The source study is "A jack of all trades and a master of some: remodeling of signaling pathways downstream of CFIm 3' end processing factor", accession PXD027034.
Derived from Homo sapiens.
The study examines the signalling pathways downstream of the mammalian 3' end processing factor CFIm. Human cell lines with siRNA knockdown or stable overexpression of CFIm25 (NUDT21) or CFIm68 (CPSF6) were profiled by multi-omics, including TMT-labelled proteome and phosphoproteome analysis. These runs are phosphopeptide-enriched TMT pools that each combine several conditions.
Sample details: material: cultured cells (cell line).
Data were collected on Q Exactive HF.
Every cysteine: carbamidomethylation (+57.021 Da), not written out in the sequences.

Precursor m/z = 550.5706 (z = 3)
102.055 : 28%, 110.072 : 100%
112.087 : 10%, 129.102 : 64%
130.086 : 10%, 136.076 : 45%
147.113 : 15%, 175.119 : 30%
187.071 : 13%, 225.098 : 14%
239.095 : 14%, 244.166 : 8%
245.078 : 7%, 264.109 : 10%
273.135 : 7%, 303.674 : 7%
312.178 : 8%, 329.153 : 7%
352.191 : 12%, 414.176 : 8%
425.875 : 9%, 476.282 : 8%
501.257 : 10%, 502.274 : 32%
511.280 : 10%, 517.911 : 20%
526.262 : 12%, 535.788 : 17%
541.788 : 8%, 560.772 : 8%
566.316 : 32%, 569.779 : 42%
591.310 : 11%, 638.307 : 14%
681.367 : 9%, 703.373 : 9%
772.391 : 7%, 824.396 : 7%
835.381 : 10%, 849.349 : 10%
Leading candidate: [Acetyl]-AYHSGYGAHGS[Phospho]KHR (almost certain, 99%)
Modifications: acetylation on the N-terminus and phosphorylation on S11; Elemental formula: C68H97N24O23P; Protein match: Protein YIF1A (YIF1A, O95070); Species: Homo sapiens; Precursor neutral mass: 1648.690 Da
Matched peaks: H immonium 110.072, R-NH3 immonium 112.087, Y immonium 136.076, y1 175.119, internal-HS 225.098, y2 312.178, y6-H3PO4^2 352.191, b3 414.176, precursor-H3PO4^3 517.911, y10-H3PO4^2 526.262, y5-H3PO4 566.316, y11-H3PO4^2 569.779, y12-H3PO4^2 638.307, y6-H3PO4 703.373, b8 849.349